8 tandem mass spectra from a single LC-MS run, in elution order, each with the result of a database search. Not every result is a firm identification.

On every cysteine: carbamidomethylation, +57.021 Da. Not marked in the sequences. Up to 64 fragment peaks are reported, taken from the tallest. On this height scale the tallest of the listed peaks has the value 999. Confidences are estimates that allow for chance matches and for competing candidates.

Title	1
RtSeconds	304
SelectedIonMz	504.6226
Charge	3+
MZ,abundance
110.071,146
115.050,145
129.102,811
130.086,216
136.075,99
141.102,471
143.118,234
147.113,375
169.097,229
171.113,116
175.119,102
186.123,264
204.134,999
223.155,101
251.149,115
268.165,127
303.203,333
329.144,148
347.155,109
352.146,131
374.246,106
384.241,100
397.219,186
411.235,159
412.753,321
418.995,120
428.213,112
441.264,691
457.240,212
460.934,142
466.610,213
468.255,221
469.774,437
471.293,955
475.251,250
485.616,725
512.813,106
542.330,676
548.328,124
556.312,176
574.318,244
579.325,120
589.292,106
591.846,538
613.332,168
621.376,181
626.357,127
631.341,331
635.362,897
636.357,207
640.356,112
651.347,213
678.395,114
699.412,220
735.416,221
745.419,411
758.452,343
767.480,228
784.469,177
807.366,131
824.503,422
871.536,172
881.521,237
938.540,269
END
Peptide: KSSATVGPK[GG]APAVGK - near certain, 99%
PTMs: a diglycine remnant of ubiquitin on K9
Elemental formula: C65H114N20O21
Monoisotopic mass: 1510.8467 Da
Precursor error: -0.5 ppm
Organism: Mus musculus
Explained peaks: 147.113 y1; 204.134 y2; 303.203 y3; 471.293 y5; 542.330 y6; 784.469 y7; 881.521 y8; 441.264 y8++; 938.540 y9; 469.774 y9++; 475.251 b5; 574.318 b6; 631.341 b7; 129.102 y1-H2O; 130.086 y1-NH3; 186.123 y2-H2O; 640.356 y13-NH3++; 457.240 b5-H2O; 556.312 b6-H2O; 613.332 b7-H2O; 268.165 int PAV; 347.155 int SSAT; 397.219 int GPK[GG]; 411.235 int PK[GG]A; 468.255 int GPK[GG]A; 579.325 int PK[GG]APA; 678.395 int PK[GG]APAV

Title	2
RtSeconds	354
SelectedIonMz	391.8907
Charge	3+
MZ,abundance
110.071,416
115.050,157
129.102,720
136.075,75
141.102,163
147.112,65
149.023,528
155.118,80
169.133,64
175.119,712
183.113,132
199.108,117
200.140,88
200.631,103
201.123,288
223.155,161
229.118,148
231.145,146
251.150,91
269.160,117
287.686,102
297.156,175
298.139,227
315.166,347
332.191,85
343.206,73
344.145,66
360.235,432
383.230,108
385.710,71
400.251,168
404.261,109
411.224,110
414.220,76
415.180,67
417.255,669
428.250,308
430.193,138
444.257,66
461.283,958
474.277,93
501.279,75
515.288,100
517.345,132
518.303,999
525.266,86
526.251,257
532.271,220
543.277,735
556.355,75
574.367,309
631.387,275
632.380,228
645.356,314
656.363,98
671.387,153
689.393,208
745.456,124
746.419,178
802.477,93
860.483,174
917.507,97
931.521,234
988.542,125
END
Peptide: KADIDLTK[GG]R - near certain, 99%
PTMs: a diglycine remnant of ubiquitin on K8
Elemental formula: C49H88N16O17
Monoisotopic mass: 1172.6513 Da
Precursor error: -0.9 ppm
Explained peaks: 175.119 y1; 417.255 y2; 518.303 y3; 631.387 y4; 746.419 y5; 200.140 b2; 315.166 b3; 428.250 b4; 543.277 b5; 656.363 b6; 501.279 y3-NH3; 183.113 b2-NH3; 297.156 b3-H2O; 298.139 b3-NH3; 411.224 b4-NH3; 525.266 b5-H2O; 526.251 b5-NH3; 344.145 int DID; 415.180 int ADID

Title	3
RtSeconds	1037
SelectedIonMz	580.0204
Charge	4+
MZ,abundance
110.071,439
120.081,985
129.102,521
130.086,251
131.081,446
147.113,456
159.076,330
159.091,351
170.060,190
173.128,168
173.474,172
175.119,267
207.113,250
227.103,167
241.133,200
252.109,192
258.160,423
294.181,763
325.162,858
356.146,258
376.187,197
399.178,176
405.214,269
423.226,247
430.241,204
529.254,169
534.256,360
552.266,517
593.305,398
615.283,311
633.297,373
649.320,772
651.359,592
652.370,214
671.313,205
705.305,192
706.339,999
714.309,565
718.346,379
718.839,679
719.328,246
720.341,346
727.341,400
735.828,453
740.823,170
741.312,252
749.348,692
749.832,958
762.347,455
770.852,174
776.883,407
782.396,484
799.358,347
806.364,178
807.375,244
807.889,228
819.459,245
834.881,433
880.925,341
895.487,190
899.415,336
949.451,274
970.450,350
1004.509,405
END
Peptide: ASFNHFDK[GG]DHGGALGPEEFK - near certain, 99%
PTMs: a diglycine remnant of ubiquitin on K8
Elemental formula: C103H145N29O33
Monoisotopic mass: 2316.0560 Da
Precursor error: -1.5 ppm
Organism: Mus musculus
Explained peaks: 147.113 y1; 294.181 y2; 423.226 y3; 552.266 y4; 649.320 y5; 325.162 y5++; 706.339 y6; 1004.509 y10; 807.375 y14++; 880.925 y15++; 949.451 y16++; 633.297 y16+++; 671.313 y17+++; 720.341 y18+++; 749.348 y19+++; 159.076 b2; 714.309 b12++; 749.832 b13++; 806.364 b14++; 834.881 b15++; 129.102 y1-H2O; 130.086 y1-NH3; 405.214 y3-H2O; 534.256 y4-H2O; 705.305 b12-H2O++; 740.823 b13-H2O++; 741.312 b13-NH3++; 131.081 a2; 227.103 int PE; 252.109 int NH; 356.146 int PEE; 399.178 int FNH; 110.071 imm(H); 120.081 imm(F)

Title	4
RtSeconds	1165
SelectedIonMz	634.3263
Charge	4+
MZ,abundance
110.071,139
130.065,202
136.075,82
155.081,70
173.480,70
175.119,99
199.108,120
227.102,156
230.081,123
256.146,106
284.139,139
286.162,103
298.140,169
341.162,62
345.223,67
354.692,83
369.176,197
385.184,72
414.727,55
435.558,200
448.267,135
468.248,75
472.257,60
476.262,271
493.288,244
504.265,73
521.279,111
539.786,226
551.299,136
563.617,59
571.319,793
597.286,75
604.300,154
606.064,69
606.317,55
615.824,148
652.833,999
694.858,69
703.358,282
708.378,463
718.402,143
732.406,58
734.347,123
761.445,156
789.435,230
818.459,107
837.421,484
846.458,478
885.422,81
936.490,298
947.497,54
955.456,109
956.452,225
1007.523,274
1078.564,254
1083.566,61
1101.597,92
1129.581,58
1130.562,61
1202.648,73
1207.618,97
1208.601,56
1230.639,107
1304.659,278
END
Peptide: RGYVK[GG]AGPWTPEAAVEHPEAVR - near certain, 99%
PTMs: a diglycine remnant of ubiquitin on K5
Elemental formula: C113H172N34O33
Monoisotopic mass: 2533.2826 Da
Precursor error: -2.6 ppm
Explained peaks: 175.119 y1; 345.223 y3; 571.319 y5; 286.162 y5++; 708.378 y6; 354.692 y6++; 837.421 y7; 936.490 y8; 1007.523 y9; 504.265 y9++; 1078.564 y10; 539.786 y10++; 1304.659 y12; 652.833 y12++; 435.558 y12+++; 703.358 y13++; 563.617 y15+++; 476.262 b4; 718.402 b5; 789.435 b6; 846.458 b7; 472.257 b8++; 1129.581 b9; 1230.639 b10; 615.824 b10++; 414.727 b7-H2O++; 448.267 a4; 761.445 a6; 818.459 a7; 1101.597 a9; 1202.648 a10; 155.081 int GP; 199.108 int TP; 227.102 int PE; 256.146 int PW-CO; 284.139 int PW; 298.140 int PEA; 341.162 int GPW; 369.176 int PEAA; 385.184 int PWT; 468.248 int PEAAV; 597.286 int PEAAVE; 110.071 imm(H); 136.075 imm(Y)

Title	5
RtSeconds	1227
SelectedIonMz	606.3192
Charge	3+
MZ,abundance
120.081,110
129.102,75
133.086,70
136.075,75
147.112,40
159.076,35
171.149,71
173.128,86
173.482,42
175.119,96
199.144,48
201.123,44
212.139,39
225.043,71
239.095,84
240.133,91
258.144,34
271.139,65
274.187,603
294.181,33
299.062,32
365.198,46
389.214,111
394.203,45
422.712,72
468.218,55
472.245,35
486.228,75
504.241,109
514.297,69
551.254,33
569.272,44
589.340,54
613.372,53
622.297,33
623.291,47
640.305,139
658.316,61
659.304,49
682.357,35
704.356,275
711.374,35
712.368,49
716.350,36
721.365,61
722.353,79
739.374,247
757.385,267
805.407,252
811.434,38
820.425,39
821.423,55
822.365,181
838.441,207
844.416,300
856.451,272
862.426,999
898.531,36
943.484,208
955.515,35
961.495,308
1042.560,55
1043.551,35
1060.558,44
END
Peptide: ENK[GG]TAVVVGTVTDDVR - near certain, 99%
PTMs: a diglycine remnant of ubiquitin on K3
Elemental formula: C75H129N23O29
Monoisotopic mass: 1815.9327 Da
Precursor error: +1.7 ppm
Organism: Mus musculus
Explained peaks: 175.119 y1; 274.187 y2; 389.214 y3; 504.241 y4; 704.356 y6; 805.407 y7; 862.426 y8; 961.495 y9; 1060.558 y10; 486.228 b3; 658.316 b5; 757.385 b6; 856.451 b7; 955.515 b8; 394.203 y7-H2O++; 844.416 y8-H2O; 422.712 y8-H2O++; 943.484 y9-H2O; 472.245 y9-H2O++; 1042.560 y10-H2O; 468.218 b3-H2O; 569.272 b4-H2O; 640.305 b5-H2O; 739.374 b6-H2O; 838.441 b7-H2O; 159.076 int GT; 171.149 int VV-CO; 173.128 int TV-CO; 199.144 int VV; 201.123 int TV; 240.133 int VGT-H2O; 258.144 int VGT; 514.297 int K[GG]TAV

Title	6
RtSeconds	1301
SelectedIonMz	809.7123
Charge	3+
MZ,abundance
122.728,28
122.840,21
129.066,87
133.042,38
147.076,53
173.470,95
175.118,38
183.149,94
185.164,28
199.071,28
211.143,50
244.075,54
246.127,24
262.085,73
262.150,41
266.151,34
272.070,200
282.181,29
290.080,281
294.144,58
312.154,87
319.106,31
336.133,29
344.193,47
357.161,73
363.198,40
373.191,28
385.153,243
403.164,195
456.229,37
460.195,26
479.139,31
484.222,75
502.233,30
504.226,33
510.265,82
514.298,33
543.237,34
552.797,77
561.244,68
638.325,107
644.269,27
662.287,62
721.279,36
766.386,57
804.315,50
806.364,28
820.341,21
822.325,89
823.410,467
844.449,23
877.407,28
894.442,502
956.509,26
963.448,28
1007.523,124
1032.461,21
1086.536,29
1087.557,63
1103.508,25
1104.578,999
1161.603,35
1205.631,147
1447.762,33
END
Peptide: ECLVCTGCK[GG]TPLAGQQFTSR - near certain, 99%
PTMs: a diglycine remnant of ubiquitin on K9
Elemental formula: C99H163N31O34S3
Monoisotopic mass: 2426.1141 Da
Precursor error: +0.4 ppm
Organism: Mus musculus
Explained peaks: 175.118 y1; 262.150 y2; 363.198 y3; 510.265 y4; 638.325 y5; 766.386 y6; 823.410 y7; 894.442 y8; 1007.523 y9; 1104.578 y10; 552.797 y10++; 1205.631 y11; 1447.762 y12; 963.448 y16++; 290.080 b2; 403.164 b3; 502.233 b4; 820.341 b7; 662.287 b10++; 877.407 y8-NH3; 1087.557 y10-NH3; 272.070 b2-H2O; 385.153 b3-H2O; 484.222 b4-H2O; 262.085 a2; 129.066 int AG; 183.149 int PL-CO; 211.143 int PL; 282.181 int PLA; 319.106 int CTG; 344.193 int K[GG]T; 373.191 int CLV; 460.195 int GCK[GG]; 479.139 int CTGC; 504.226 int CK[GG]T; 561.244 int TGCK[GG]; 133.042 imm(C(cam))

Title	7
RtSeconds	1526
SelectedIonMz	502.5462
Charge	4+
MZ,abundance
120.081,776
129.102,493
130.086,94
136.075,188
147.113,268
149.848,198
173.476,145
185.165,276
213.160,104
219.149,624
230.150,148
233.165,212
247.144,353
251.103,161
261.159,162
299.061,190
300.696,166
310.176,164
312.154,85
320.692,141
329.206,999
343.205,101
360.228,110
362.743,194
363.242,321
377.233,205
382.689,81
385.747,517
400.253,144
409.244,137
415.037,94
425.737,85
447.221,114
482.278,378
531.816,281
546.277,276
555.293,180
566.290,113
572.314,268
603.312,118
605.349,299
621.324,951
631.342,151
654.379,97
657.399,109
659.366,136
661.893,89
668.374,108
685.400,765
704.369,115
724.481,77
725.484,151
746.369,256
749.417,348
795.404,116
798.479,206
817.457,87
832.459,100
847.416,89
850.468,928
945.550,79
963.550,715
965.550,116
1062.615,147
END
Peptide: K[GG]SKNILFVITKPDVYK - likely, 65% / KSK[GG]NILFVITKPDVYK - long shot, 30%
Organism: Mus musculus
Explained peaks, taking the likeliest candidate: 147.113 y1; 310.176 y2; 409.244 y3; 621.324 y5; 749.417 y6; 850.468 y7; 425.737 y7++; 963.550 y8; 482.278 y8++; 1062.615 y9; 531.816 y9++; 605.349 y10++; 661.893 y11++; 572.314 b4; 685.400 b5; 343.205 b5++; 798.479 b6; 945.550 b7; 129.102 y1-H2O; 130.086 y1-NH3; 603.312 y5-H2O; 832.459 y7-H2O; 555.293 b4-NH3; 668.374 b5-NH3; 185.165 int VI-CO; 213.160 int VI; 219.149 int FV-CO; 230.150 int TK; 233.165 int LF-CO; 247.144 int FV; 261.159 int LF; 312.154 int PDV; 360.228 int LFV; 120.081 imm(F); 136.075 imm(Y)

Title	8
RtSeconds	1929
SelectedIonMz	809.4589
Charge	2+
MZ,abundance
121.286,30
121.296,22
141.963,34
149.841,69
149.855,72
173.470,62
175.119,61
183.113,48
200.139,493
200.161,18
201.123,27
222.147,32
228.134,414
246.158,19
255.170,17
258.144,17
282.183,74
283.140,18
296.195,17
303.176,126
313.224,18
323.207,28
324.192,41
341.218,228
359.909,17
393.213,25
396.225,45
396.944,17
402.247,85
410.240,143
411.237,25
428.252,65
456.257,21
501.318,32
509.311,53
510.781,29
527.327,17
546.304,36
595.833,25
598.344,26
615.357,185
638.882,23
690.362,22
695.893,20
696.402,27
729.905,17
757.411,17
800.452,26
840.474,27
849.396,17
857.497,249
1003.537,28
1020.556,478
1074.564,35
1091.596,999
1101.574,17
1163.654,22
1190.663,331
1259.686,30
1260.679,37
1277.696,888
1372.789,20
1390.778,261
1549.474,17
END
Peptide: NLLSVAYK[GG]NVVGAR - near certain, 99%
PTMs: a diglycine remnant of ubiquitin on K8
Elemental formula: C71H120N22O21
Monoisotopic mass: 1616.8998 Da
Precursor error: +2.1 ppm
Explained peaks: 175.119 y1; 246.158 y2; 303.176 y3; 402.247 y4; 501.318 y5; 615.357 y6; 857.497 y7; 1020.556 y8; 510.781 y8++; 1091.596 y9; 546.304 y9++; 1190.663 y10; 595.833 y10++; 1277.696 y11; 1390.778 y12; 695.893 y12++; 228.134 b2; 341.218 b3; 428.252 b4; 527.327 b5; 840.474 y7-NH3; 1074.564 y9-NH3; 1259.686 y11-H2O; 1260.679 y11-NH3; 1372.789 y12-H2O; 323.207 b3-H2O; 324.192 b3-NH3; 410.240 b4-H2O; 509.311 b5-H2O; 200.139 a2; 313.224 a3; 800.452 p-H2O++; 183.113 int LS-H2O; 201.123 int LS; 258.144 int SVA; 456.257 int K[GG]NV

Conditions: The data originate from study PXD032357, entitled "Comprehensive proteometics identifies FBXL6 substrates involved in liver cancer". organism=Mus musculus. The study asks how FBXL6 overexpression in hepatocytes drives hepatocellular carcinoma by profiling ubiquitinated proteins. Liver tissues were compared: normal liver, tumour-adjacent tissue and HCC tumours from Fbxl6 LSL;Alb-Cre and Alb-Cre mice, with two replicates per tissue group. Sample conditions: material: liver tissue; health: hepatocellular carcinoma. Proteins were proteolysed with trypsin. Fragmentation was carried out by HCD, with Orbitrap Fusion as the instrument.